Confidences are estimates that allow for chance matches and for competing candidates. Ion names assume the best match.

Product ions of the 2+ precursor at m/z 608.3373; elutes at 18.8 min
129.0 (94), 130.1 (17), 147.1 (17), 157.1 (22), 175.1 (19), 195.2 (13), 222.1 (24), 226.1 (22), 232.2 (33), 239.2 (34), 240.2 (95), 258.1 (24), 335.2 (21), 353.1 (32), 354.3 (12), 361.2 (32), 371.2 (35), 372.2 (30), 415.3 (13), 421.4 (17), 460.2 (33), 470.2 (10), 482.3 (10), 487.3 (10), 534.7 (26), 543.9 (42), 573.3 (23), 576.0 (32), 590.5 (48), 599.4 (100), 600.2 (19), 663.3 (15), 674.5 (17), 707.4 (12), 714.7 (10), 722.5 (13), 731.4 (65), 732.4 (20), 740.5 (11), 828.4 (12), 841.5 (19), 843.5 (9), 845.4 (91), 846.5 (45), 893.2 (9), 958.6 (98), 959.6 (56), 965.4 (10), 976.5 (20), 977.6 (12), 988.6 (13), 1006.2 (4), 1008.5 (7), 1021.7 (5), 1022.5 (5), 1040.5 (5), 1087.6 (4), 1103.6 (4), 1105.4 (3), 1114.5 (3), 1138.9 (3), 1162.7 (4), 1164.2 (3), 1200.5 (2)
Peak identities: 599.4 precursor-H2O++, 958.6 y9, 240.2 b2-H2O, 845.4 y8, 731.4 y7, 959.6 y9 isotope, 846.5 y8 isotope, 543.9 y10++, 371.2 b3, 460.2 y4, 232.2 y2, 353.1 b3-H2O, 361.2 y3, 258.1 b2, 573.3 y5, 157.1 y1-H2O, 732.4 y7 isotope, 175.1 y1, 674.5 y6, 828.4 y8-NH3
Candidates, best first:
  EKLNGTIVEGR: almost certain, 99%
Mods: none; Calculated mass: 1214.6619 Da; Precursor error: -1.5 ppm; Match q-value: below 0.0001; Protein: RNA binding protein fox-1 homolog 3 (Rbfox3, Q8BIF2); Protein positions: 156-166; Taxon: Mus musculus; Order not fixed by the main ion series: none

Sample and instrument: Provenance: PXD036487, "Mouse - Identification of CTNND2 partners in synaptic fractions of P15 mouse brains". The sample material stems from Mus musculus. Sample conditions: strain: Swiss; material: brain synaptic membrane fraction; time: postnatal day 15. enzyme=trypsin. Run on Orbitrap Fusion, fragmented with HCD. Fragment masses are of low resolution, good to about 0.5 m/z.